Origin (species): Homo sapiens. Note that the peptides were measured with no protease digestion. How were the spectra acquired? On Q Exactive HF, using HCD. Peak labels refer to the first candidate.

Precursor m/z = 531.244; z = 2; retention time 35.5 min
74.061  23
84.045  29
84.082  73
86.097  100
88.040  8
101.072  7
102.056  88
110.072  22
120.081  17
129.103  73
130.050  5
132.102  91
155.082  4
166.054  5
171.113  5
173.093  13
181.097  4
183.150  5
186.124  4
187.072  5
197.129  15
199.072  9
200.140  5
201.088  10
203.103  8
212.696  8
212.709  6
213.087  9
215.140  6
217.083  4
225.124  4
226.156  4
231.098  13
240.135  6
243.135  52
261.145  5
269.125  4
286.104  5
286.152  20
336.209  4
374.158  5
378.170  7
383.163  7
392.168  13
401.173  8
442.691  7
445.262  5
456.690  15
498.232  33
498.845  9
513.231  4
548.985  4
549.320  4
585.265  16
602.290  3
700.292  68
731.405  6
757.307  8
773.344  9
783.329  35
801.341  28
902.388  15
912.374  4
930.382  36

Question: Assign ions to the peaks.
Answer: y1 (132.102) | y2 (261.145) | b2 (286.152) | b4 (498.232) | b5 (585.265) | b6 (700.292) | b7 (801.341) | b7 2+ (401.173) | b8 (930.382) | y2-H2O (243.135) | b2-NH3 (269.125) | b7-H2O (783.329) | b7-H2O 2+ (392.168) | b8-H2O (912.374) | b8-H2O 2+ (456.690) | a7 (773.344) | a8 (902.388) | int DT-H2O (199.072) | int TE-CO (203.103) | int PD (213.087) | int DT (217.083) | int TE (231.098) | imm(T) (74.061) | imm(E-H2O) (84.045) | imm(L/I) (86.097) | imm(D) (88.040) | imm(E) (102.056)

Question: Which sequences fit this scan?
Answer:
1. REPDSDTEL (confident, 99%)

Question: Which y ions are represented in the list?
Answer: y1 and y2.

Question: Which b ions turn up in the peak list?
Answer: b2, b4, b5, b6, b7 and b8.